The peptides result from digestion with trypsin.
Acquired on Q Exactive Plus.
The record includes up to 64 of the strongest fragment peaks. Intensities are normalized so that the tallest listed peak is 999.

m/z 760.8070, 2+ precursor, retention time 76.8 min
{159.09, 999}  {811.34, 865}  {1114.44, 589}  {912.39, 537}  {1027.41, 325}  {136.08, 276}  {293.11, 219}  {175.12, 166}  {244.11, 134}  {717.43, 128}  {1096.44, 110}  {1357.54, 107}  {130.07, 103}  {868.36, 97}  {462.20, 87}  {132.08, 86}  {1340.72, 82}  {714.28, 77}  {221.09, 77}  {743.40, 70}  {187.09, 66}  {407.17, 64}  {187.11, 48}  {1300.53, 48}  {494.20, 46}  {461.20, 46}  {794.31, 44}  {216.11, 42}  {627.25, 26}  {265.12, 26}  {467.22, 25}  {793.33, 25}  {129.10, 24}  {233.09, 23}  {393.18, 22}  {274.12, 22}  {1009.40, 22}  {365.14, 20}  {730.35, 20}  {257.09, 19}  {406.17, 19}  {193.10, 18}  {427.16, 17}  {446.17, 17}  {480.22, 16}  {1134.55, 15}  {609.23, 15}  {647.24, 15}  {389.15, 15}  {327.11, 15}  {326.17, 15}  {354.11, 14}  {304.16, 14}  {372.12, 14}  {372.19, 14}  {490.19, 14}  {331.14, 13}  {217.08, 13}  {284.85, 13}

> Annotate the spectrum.
y1+ = 175.12; y2+ = 304.16; y3+ = 467.22; y4+ = 627.25; y5+ = 714.28; y6+ = 811.34; y6++ = 406.17; y7+ = 912.39; y8+ = 1027.41; y9+ = 1114.44; y10+ = 1300.53; y11+ = 1357.54; b2+ = 221.09; b3+ = 407.17; b4+ = 494.20; b5+ = 609.23; y6-H2O+ = 793.33; y6-NH3+ = 794.31; y8-H2O+ = 1009.40; y9-H2O+ = 1096.44; a2+ = 193.10; internal GW-CO = 216.11; internal DT = 217.08; internal GW = 244.11; internal YE-CO = 265.12; internal WS = 274.12; internal YE = 293.11; internal GWS = 331.14; internal WSD = 389.15; internal GWSD = 446.17; internal WSDT = 490.19; Y immonium = 136.08; W immonium = 159.09

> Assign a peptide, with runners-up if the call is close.
YGWSDTPSC(cam)YER (prob. 0.99)

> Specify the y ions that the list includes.
y1, y2, y3, y4, y5, y6, y7, y8, y9, y10 and y11.

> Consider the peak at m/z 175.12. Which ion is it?
That's y1+ at m/z 175.12, in other words the last residue (R), charge 1+.

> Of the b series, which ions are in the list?
b2, b3, b4 and b5.

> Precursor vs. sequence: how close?
The error is -2.9 ppm, given a calculated m/z of 760.8092.